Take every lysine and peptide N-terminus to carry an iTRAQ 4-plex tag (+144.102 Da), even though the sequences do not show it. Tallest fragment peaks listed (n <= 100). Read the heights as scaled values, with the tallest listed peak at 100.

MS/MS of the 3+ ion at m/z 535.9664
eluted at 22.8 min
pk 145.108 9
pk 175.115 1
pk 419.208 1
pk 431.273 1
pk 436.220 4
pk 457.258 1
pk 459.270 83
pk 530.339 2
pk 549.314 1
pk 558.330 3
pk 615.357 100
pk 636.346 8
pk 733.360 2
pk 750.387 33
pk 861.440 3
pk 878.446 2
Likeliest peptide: ISNVGLQNSLNFR
How sure: 99%
Mass error: +1.1 ppm; Cleavages seen: 8 of 12; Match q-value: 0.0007; Protein match: Multicopper oxidase, type 1 (COLO4_26051, A0A1R3HZ71); Species: Corchorus olitorius
Peak identities: 175.12 -> y1, 549.31 -> y4, 636.35 -> y5, 750.39 -> y6, 878.45 -> y7, 459.27 -> b3, 558.33 -> b4, 615.36 -> b5, 419.21 -> y3-NH3, 733.36 -> y6-NH3, 431.27 -> a3, 530.34 -> a4, 145.11 -> whole tag

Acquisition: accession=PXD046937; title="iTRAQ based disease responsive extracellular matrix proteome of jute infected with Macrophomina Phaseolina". The sample was sourced from Corchorus olitorius. Conditions of this sample: run type: fraction series; material: seedling extracellular matrix; extract: CaCl2-extracted cell wall proteins; itraq mix: uninfected control (114), Macrophomina phaseolina infected 24 h (115), 48 h (116), 96 h (117); fraction: SCX fraction 6. Proteins were cut into peptides with trypsin. Instrument: TripleTOF 6600.